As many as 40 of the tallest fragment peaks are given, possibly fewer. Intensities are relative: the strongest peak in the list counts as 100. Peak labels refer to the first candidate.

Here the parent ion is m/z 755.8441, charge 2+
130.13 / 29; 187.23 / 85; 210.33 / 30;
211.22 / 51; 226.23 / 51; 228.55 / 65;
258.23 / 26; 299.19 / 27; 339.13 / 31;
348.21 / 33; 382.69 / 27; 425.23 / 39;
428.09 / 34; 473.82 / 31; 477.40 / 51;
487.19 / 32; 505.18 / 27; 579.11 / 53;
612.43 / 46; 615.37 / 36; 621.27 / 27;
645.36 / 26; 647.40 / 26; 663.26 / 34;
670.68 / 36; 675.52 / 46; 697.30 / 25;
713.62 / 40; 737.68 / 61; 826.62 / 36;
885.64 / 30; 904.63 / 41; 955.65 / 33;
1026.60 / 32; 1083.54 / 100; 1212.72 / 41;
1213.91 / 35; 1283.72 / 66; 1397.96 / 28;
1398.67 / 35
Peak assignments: y(4) = 348.21, y(5) +E = 477.40, y(6) +W = 663.26, y(7) +Y = 826.62, y(8) +E = 955.65, y(9) +A = 1026.60, y(10) +G = 1083.54, y(11) +E = 1212.72, y(12) +A = 1283.72, y(13) +N = 1397.96, b(3) +INA = 299.19, y(1)-NH3 = 130.13, y(6)-H2O = 645.36, y(9)-H2O^2 = 505.18, b(2)-H2O = 210.33, b(2)-NH3 = 211.22, y(11) isotope = 1213.91
Interpretation: INAEGAEYWESGGK [99%]
Mods: none | Elemental formula: C66H95N17O24 | Precursor error: +0.0 ppm | Backbone bonds with an ion: 10 of 13 | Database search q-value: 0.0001 | Neutral mass: 1509.674 Da

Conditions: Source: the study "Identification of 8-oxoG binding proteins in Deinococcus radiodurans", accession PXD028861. Organism(s): Deinococcus radiodurans R1 = ATCC 13939 = DSM 20539. Recorded for this sample: strain: R1 (ATCC 13939); material: whole-cell lysate; genotype: wild type; treatment: 8-oxoG-modified RNA bait; medium: TGY; time: harvested at OD600 0.8; extract: RNA affinity pull-down eluate. Peptides were produced with trypsin as the protease. Peptide fragmentation: HCD. Fragments were measured at unit resolution, so match them within 0.5 m/z.